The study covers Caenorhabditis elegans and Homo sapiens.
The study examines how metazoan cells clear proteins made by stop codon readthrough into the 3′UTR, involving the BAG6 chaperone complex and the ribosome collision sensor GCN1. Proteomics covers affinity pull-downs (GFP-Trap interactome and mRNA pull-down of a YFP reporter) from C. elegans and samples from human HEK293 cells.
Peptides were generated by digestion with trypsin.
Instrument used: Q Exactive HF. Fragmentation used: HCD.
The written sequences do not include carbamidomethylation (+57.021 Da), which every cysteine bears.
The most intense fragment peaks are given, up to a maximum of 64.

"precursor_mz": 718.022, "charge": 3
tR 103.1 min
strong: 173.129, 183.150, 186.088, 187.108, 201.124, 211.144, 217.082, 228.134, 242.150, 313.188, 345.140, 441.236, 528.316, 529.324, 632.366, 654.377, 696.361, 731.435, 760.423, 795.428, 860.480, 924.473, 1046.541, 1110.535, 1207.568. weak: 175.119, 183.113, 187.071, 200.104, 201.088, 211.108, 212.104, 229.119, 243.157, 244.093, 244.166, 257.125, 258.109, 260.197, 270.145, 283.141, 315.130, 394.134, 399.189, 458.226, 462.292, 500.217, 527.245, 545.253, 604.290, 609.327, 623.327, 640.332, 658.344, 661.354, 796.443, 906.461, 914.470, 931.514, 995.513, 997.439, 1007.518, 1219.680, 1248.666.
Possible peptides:
#1 SLSEQLANAQDAEVSM[+15.9949]TTLK (prob. 99%)
PTMs: oxidation on M16; Formula: C88H150N24O36S; Bonds covered: 11 of 19; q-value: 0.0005; Taxon: Caenorhabditis elegans; Stretches of unproven order: S1-L2, S3-Q5, A7-Q10, L19-K20
Ion assignments: 260.197 y2+, 462.292 y4+, 609.327 y5+, 696.361 y6+, 795.428 y7+, 924.473 y8+, 995.513 y9+, 1110.535 y10+, 201.124 b2+, 545.253 b5+, 658.344 b6+, 632.366 y6-CH4SO+, 731.435 y7-CH4SO+, 906.461 y8-H2O+, 931.514 y9-CH4SO+, 1046.541 y10-CH4SO+, 183.113 b2-H2O+, 270.145 b3-H2O+, 399.189 b4-H2O+, 527.245 b5-H2O+, 640.332 b6-H2O+, 173.129 a2+, 257.125 int(ANA), 313.188 int(QLA), 315.130 int(AQD), 345.140 int(SEQ), 458.226 int(LSEQ)